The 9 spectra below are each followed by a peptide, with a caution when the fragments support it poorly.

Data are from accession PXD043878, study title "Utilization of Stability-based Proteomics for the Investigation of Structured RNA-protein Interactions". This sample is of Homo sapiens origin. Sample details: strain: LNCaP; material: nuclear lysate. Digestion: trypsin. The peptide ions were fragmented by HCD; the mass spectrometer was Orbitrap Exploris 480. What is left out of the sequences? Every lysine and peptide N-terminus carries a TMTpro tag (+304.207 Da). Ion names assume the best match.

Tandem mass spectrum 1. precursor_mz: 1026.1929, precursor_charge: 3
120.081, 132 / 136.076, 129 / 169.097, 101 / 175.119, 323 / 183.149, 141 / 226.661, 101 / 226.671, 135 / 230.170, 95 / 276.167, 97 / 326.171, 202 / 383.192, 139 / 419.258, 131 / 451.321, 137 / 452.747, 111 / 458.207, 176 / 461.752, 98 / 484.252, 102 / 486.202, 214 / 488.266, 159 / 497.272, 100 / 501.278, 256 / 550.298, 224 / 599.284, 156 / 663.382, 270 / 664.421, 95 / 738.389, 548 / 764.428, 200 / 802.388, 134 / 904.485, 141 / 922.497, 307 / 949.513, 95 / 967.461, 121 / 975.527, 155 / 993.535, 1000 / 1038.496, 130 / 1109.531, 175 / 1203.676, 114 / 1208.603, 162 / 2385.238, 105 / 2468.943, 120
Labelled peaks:
| m/z | ion |
|---|---|
| 175.119 | y1 +R |
| 276.167 | y2 +T |
| 501.278 | y4 +PQ |
| 802.388 | y7 +GPM[+15.9949] |
| 419.258 | b1 +N |
| 550.298 | b2 +M |
| 663.382 | b3 +I |
| 764.428 | b4 +T |
| 922.497 | b6 +GT |
| 993.535 | b7 +A |
| 1203.676 | b9 +PL |
| 484.252 | y4-17 |
| 738.389 | y7-64 |
| 967.461 | y9-64 |
| 1038.496 | y10-64 |
| 1109.531 | y11-64 |
| 1208.603 | y12-64 |
| 904.485 | b6-18 |
| 975.527 | b7-18 |
| 169.097 | int(AP) |
| 326.171 | int(PLD) |
| 383.192 | int(PLDG) |
| 486.202 | int(PLDGC) |
| 599.284 | int(PLDGCI) |
Match: NMITGTAPLDGCILVVAANDGPM[+15.9949]PQTR picked at isotope +1, probability 85%; alternatively anything else, probability 15%

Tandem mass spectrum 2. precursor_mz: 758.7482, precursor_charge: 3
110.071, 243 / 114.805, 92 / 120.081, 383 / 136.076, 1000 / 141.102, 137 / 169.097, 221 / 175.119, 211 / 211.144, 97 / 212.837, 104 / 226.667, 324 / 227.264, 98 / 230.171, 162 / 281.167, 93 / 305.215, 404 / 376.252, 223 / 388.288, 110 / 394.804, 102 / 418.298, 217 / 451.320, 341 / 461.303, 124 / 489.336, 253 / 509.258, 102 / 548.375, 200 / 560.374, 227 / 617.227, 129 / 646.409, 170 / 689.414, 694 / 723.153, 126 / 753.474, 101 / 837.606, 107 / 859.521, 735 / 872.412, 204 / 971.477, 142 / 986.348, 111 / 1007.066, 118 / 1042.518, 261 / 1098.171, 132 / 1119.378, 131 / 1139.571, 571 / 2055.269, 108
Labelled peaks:
| m/z | ion |
|---|---|
| 175.119 | y1 +R |
| 872.412 | y8 |
| 971.477 | y9 +V |
| 1042.518 | y10 +A |
| 1139.571 | y11 +P |
| 376.252 | b1 +A |
| 489.336 | b2 +I |
| 560.374 | b3 +A |
| 689.414 | b4 +E |
| 859.521 | b6 +LG |
| 141.102 | int(PA-28) |
| 169.097 | int(PA) |
| 211.144 | int(PL) |
| 136.076 | immonium Y |
| 305.215 | whole tag |
Match: AIAELGIYPAVDPLD[-18.0106]STSR, probability 25%; alternatively AIAELGIYPAVD[-18.0106]PLDSTSR, probability 25%; alternatively AIAELGIYPAVDPLDST[-18.0106]SR, probability 20%; alternatively AIAELGIYPAVDPLDS[-18.0106]TSR, probability 10%; alternatively anything else, probability 20%
The site of the modification is ambiguous.

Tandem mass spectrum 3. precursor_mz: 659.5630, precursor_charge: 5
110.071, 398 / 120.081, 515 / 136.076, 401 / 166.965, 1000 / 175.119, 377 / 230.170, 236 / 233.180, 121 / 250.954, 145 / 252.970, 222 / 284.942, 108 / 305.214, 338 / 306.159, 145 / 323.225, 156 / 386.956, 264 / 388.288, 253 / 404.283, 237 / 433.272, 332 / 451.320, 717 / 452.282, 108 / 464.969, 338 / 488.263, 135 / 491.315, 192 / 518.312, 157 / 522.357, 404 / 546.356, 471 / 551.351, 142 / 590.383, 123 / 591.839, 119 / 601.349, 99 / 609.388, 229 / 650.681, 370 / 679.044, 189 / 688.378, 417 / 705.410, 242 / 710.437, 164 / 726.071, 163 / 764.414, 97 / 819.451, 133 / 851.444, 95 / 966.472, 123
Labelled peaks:
| m/z | ion |
|---|---|
| 451.320 | y1 +K |
| 522.357 | y2 +A |
| 609.388 | y3 +S |
| 710.437 | y4 +T |
| 650.681 | b12^3+ |
| 688.378 | b13^3+ +L |
| 726.071 | b14^3+ +I |
| 110.071 | immonium H |
| 120.081 | immonium F |
| 305.214 | whole tag |
Match: KEEGEAFAREHGLIFMETSAK picked at isotope +1, probability 85%; alternatively anything else, probability 15%

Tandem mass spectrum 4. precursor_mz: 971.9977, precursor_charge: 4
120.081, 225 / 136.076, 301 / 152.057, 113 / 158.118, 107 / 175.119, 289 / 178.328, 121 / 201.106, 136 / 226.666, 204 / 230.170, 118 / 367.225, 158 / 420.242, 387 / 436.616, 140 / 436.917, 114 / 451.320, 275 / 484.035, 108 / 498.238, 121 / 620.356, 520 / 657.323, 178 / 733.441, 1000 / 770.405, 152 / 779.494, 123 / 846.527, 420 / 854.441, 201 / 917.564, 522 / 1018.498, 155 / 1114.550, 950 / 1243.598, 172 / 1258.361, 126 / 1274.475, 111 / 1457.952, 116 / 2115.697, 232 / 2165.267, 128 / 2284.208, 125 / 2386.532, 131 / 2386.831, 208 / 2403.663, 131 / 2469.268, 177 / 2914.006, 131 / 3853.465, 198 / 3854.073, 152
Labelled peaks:
| m/z | ion |
|---|---|
| 175.119 | y1 +R |
| 854.441 | y7 |
| 1114.550 | y9 +PY |
| 1243.598 | y10 +E |
| 420.242 | b1 +N[+0.9840] |
| 620.356 | b3 +SL |
| 733.441 | b4 +L |
| 846.527 | b5 +I |
| 917.564 | b6 +A |
| 498.238 | int(PMPTA) |
| 136.076 | immonium Y |
Match: N[+0.9840]SLLIAPMPTASTAQILGNNESIEPYTSNIYTR, probability 90%

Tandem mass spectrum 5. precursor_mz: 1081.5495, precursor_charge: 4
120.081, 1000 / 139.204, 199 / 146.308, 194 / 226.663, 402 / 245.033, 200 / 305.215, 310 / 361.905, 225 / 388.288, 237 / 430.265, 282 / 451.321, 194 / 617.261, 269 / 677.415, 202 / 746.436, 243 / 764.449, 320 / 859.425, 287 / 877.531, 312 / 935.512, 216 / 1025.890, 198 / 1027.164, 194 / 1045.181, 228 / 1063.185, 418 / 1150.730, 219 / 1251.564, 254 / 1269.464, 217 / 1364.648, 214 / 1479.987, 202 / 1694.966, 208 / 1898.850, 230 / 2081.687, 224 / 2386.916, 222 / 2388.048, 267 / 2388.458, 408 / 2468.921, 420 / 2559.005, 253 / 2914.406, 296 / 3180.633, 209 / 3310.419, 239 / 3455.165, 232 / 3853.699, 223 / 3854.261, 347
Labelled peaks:
| m/z | ion |
|---|---|
| 859.425 | y7 |
| 1251.564 | y10 +NYD |
| 1364.648 | y11 +I |
| 677.415 | b4 |
| 764.449 | b5 +S |
| 877.531 | b6 +I |
| 746.436 | b5-18 |
| 120.081 | immonium F |
| 305.215 | whole tag |
Match: ISATSIFFESMPYKVNPDTGYINYDQLEENAR picked at isotope +2, probability 55%; alternatively anything else, probability 45%

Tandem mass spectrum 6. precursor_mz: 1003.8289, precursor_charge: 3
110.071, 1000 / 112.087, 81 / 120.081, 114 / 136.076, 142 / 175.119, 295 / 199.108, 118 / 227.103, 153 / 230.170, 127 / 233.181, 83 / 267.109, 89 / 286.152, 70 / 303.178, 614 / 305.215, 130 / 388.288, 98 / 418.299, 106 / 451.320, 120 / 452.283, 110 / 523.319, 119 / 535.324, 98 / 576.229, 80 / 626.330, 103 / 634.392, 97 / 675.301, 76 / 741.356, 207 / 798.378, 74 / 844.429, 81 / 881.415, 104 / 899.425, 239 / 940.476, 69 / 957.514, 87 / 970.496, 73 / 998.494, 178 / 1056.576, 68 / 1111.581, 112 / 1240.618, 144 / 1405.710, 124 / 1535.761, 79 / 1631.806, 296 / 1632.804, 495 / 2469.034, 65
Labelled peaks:
| m/z | ion |
|---|---|
| 175.119 | y1 +R |
| 303.178 | y2 +Q |
| 844.429 | y7 |
| 957.514 | y8 +I |
| 1056.576 | y9 +V |
| 1405.710 | y12 +YGE |
| 1631.806 | y14 +PE |
| 452.283 | b1 +F |
| 523.319 | b2 +A |
| 626.330 | b3 +C |
| 741.356 | b4 +N[+0.9840] |
| 798.378 | b5 +G |
| 899.425 | b6 +T |
| 998.494 | b7 +V |
| 1111.581 | b8 +I |
| 1240.618 | b9 +E |
| 286.152 | y2-17 |
| 881.415 | b6-18 |
| 970.496 | a7 |
| 199.108 | int(PE-28) |
| 227.103 | int(PE) |
| 267.109 | int(EH) |
| 576.229 | int(PEYGE) |
| 675.301 | int(PEYGEV) |
| 110.071 | immonium H |
| 112.087 | immonium R-17 |
| 120.081 | immonium F |
| 136.076 | immonium Y |
| 305.215 | whole tag |
| 1632.804 | y14 M+1 |
Match: FACN[+0.9840]GTVIEHPEYGEVIQLQGDQR picked at isotope +1, probability 90%

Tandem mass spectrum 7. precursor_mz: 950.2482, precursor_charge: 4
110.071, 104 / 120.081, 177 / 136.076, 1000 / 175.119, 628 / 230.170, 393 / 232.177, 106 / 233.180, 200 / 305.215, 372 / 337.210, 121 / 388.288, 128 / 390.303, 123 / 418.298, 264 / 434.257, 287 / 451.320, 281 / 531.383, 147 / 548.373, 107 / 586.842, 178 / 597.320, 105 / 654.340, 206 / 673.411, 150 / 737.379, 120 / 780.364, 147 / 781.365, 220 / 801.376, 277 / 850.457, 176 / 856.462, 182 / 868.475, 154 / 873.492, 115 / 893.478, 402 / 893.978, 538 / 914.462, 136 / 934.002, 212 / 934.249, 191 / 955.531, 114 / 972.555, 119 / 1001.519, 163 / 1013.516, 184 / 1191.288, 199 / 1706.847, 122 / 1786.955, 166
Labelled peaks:
| m/z | ion |
|---|---|
| 175.119 | y1 +R |
| 673.411 | y6 |
| 337.210 | y6^2+ |
| 873.492 | y8 +AE |
| 972.555 | y9 +V |
| 586.842 | y11^2+ +SL |
| 893.478 | y17^2+ |
| 1001.519 | y19^2+ +TN[+0.9840] |
| 850.457 | y21^3+ +KD |
| 434.257 | b1 +E |
| 597.320 | b2 +Y |
| 654.340 | b3 +G |
| 801.376 | b4 +M[+15.9949] |
| 914.462 | b5 +I |
| 856.462 | y8-17 |
| 955.531 | y9-17 |
| 737.379 | b4-64 |
| 136.076 | immonium Y |
| 305.215 | whole tag |
| 893.978 | y17^2+ M+1 |
Match: EYGM[+15.9949]IYLGKDTN[+0.9840]GENIAESLVAEGLATRR picked at isotope +2, probability 90%

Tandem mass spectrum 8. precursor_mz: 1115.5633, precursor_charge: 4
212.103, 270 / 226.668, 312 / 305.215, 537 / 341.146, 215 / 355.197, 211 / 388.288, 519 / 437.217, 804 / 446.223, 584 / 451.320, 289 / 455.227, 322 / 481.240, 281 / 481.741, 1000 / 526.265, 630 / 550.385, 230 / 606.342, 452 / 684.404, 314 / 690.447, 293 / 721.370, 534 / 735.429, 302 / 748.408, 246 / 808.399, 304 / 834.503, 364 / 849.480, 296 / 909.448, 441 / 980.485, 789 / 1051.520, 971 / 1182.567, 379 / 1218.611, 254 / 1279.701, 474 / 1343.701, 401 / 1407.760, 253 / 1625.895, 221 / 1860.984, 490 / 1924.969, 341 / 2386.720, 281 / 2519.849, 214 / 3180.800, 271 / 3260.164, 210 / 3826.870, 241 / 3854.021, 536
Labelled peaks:
| m/z | ion |
|---|---|
| 748.408 | y6 |
| 1343.701 | y12 |
| 1924.969 | y19 |
| 606.342 | b3 +TAE |
| 721.370 | b4 +D |
| 808.399 | b5 +S |
| 909.448 | b6 +T |
| 980.485 | b7 +A |
| 1051.520 | b8 +A |
| 1182.567 | b9 +M |
| 684.404 | y6-64 |
| 1279.701 | y12-64 |
| 1407.760 | y14-64 |
| 1860.984 | y19-64 |
| 341.146 | int(PNE) |
| 690.447 | int(SAKV) |
| 305.215 | whole tag |
Match: TAEDSTAAMSSDSAAGSSAKVPEGVAGAPNEAALLALM[+15.9949]ER picked at isotope +1, probability 90%

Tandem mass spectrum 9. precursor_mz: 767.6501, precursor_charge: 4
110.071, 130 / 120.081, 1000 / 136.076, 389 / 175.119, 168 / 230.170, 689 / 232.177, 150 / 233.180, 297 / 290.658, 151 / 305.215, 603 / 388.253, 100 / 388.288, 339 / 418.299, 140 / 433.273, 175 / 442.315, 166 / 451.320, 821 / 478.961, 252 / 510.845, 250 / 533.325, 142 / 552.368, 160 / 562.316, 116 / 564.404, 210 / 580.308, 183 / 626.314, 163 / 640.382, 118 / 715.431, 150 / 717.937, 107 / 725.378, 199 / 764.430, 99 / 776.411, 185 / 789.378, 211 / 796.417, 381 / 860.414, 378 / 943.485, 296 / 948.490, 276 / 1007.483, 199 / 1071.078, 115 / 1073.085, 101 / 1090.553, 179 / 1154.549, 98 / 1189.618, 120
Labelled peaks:
| m/z | ion |
|---|---|
| 451.320 | y1 +K |
| 442.315 | y2^2+ +K |
| 510.845 | y3^2+ +H |
| 717.937 | y6^2+ +REE |
| 478.961 | y6^3+ |
| 626.314 | b3 +M[+15.9949]SS |
| 789.378 | b4 +Y |
| 860.414 | b5 +A |
| 1007.483 | b6 +F |
| 1154.549 | b7 +F |
| 562.316 | b3-64 |
| 725.378 | b4-64 |
| 796.417 | b5-64 |
| 943.485 | b6-64 |
| 1090.553 | b7-64 |
| 1189.618 | b8-64 |
| 110.071 | immonium H |
| 120.081 | immonium F |
| 136.076 | immonium Y |
| 305.215 | whole tag |
Match: M[+15.9949]SSYAFFVQTC[+47.9847]REEHKK, probability 85%; alternatively anything else, probability 15%